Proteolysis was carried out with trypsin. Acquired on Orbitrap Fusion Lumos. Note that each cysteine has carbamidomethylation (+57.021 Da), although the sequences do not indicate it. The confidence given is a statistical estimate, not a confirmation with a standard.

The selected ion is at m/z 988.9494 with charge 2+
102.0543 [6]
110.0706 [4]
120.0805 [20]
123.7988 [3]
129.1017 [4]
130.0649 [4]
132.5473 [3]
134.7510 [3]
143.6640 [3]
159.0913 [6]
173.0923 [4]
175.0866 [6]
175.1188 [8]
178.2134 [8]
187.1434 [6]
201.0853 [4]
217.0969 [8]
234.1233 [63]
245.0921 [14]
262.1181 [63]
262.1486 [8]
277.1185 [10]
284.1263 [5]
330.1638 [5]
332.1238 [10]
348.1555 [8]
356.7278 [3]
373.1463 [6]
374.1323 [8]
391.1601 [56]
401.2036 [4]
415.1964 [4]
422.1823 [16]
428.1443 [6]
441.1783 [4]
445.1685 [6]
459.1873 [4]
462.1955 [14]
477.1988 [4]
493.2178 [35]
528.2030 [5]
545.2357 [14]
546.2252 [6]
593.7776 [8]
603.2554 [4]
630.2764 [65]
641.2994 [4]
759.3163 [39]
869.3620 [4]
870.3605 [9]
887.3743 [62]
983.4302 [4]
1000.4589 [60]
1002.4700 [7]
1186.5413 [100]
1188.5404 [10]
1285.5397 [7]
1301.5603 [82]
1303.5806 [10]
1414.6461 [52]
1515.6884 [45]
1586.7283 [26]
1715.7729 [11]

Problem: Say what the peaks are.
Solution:
175.1188: y1 +R
262.1486: y2 +S
422.1823: y3 +C
493.2178: y4 +A
630.2764: y5 +H
759.3163: y6 +E
887.3743: y7 +Q
1000.4589: y8 +L
1186.5413: y9 +W
593.7776: y9++
1301.5603: y10 +D
1414.6461: y11 +L
1515.6884: y12 +T
1586.7283: y13 +A
262.1181: b2 +NF
391.1601: b3 +E
462.1955: b4 +A
869.3620: y7-H2O
870.3605: y7-NH3
983.4302: y8-NH3
245.0921: b2-NH3
373.1463: b3-H2O
374.1323: b3-NH3
445.1685: b4-NH3
545.2357: b5-H2O
546.2252: b5-NH3
234.1233: a2
173.0923: internal AT
201.0853: internal EA
277.1185: internal FE
330.1638: internal TLD
348.1555: internal FEA
401.2036: internal ATLD
415.1964: internal LDW
102.0543: imm(E)
110.0706: imm(H)
120.0805: imm(F)
159.0913: imm(W)

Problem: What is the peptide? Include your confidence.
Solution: NFEATLDWLQEHACSR
Assignment confidence: 99%

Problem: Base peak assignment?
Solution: m/z 1186.5413 corresponds to y9, i.e. the last 9 residues (WLQEHACSR), charge 1+.

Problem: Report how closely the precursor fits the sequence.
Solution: m/z (calc) = 988.9496; error = -0.2 ppm.